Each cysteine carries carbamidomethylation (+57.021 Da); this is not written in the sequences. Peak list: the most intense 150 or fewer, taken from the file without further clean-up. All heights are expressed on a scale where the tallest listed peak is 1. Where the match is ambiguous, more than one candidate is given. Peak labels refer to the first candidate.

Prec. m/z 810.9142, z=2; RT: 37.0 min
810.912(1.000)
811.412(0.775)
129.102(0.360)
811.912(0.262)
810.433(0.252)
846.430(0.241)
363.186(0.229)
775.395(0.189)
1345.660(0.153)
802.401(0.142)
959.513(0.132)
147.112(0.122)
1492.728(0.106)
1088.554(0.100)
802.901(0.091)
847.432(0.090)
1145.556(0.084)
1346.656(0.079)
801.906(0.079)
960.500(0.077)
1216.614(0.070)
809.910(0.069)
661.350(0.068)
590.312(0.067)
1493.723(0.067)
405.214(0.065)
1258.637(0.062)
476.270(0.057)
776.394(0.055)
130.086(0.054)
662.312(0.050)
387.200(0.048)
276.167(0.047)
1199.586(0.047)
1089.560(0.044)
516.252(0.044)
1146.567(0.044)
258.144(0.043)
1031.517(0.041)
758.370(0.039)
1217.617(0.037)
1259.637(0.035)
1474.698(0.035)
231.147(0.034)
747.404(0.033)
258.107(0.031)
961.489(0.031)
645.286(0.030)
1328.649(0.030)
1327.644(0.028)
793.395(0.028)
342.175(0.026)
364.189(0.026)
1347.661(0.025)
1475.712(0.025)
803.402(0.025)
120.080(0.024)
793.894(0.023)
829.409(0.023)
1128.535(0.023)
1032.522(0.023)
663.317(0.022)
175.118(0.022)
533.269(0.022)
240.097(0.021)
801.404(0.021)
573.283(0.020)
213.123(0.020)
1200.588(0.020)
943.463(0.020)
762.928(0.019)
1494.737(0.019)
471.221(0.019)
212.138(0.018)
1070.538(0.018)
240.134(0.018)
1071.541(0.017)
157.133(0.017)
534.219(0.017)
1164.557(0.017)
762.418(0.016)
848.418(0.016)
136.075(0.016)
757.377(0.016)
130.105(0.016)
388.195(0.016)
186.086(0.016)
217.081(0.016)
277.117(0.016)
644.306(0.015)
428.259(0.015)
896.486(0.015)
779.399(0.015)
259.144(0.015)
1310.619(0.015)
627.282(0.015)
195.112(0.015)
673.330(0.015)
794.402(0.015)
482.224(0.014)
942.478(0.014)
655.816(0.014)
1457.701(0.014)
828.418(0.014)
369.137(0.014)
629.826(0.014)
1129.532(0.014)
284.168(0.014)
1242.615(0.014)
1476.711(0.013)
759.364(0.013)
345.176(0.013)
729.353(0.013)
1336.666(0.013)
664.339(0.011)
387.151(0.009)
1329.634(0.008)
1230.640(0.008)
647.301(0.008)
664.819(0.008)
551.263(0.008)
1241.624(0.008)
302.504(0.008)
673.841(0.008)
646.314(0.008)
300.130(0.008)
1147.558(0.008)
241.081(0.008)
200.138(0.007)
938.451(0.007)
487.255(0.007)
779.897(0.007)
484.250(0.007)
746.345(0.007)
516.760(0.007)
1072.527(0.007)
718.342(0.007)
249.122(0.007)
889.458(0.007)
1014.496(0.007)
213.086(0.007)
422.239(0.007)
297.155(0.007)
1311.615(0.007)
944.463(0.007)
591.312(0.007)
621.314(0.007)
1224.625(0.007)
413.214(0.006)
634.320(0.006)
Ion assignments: 147.11 -> y1, 363.19 -> y3, 476.27 -> y4, 590.31 -> y5, 661.35 -> y6, 388.20 -> y7++, 959.51 -> y9, 1088.55 -> y10, 1216.61 -> y11, 1492.73 -> y13, 276.17 -> b2, 405.21 -> b3, 533.27 -> b4, 662.31 -> b5, 775.40 -> b6, 846.43 -> b7, 1031.52 -> b9, 1145.56 -> b10, 573.28 -> b10++, 1258.64 -> b11, 629.83 -> b11++, 1345.66 -> b12, 673.33 -> b12++, 1474.70 -> b13, 129.10 -> y1-H2O, 130.09 -> y1-NH3, 258.14 -> y2-H2O, 345.18 -> y3-H2O, 1070.54 -> y10-H2O, 1199.59 -> y11-NH3, 259.14 -> b2-NH3, 387.20 -> b3-H2O, 644.31 -> b5-H2O, 645.29 -> b5-NH3, 757.38 -> b6-H2O, 758.37 -> b6-NH3, 828.42 -> b7-H2O, 829.41 -> b7-NH3, 1014.50 -> b9-NH3, 1128.54 -> b10-NH3, 1241.62 -> b11-NH3, 621.31 -> b11-NH3++, 1327.64 -> b12-H2O, 1328.65 -> b12-NH3, 664.34 -> b12-H2O++, 664.82 -> b12-NH3++, 1457.70 -> b13-NH3, 729.35 -> b13-NH3++, 634.32 -> a5, 747.40 -> a6, 1230.64 -> a11, 801.91 -> precursor-H2O++, 802.40 -> precursor-NH3++, 810.91 -> precursor++, 186.09 -> internal AN, 217.08 -> internal SE, 240.10 -> internal EQ-H2O, 249.12 -> internal FE-CO, 258.11 -> internal EQ, 277.12 -> internal FE, 300.13 -> internal NAN, 369.14 -> internal EQE-H2O, 387.15 -> internal EQE, 413.21 -> internal NANI, 534.22 -> internal FEQE, 120.08 -> imm. F, 130.11 -> y1-H2O isotope, 364.19 -> y3 isotope, 591.31 -> y5 isotope, 663.32 -> b5 isotope, 776.39 -> b6 isotope, 802.90 -> precursor-NH3++ isotope, 803.40 -> precursor-NH3++ 2nd isotope, 811.41 -> precursor++ isotope, 811.91 -> precursor++ 2nd isotope, 847.43 -> b7 isotope, 1032.52 -> b9 isotope, 1071.54 -> y10-H2O isotope, 1089.56 -> y10 isotope, 1129.53 -> b10-NH3 isotope, 1146.57 -> b10 isotope, 1200.59 -> y11-NH3 isotope, 1217.62 -> y11 isotope, 1259.64 -> b11 isotope, 1346.66 -> b12 isotope, 1347.66 -> b12 2nd isotope, 1475.71 -> b13 isotope, 1476.71 -> b13 2nd isotope, 1493.72 -> y13 isotope, 1494.74 -> y13 2nd isotope
Proposed sequence: KFEQELANANISEK
Assignment confidence: 0.99
Modifications: none
Calculated mass: 1619.8155 Da
Precursor mass error: -1.0 ppm
Explained intensity: 84%
Backbone bonds with an ion: 13 of 13
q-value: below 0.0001
Protein's organism: Nasonia vitripennis
Residues the ladder does not order: none

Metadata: Organism of origin: Nasonia vitripennis. The digest was prepared with trypsin. The mass spectrometer used for acquisition was Q Exactive HF.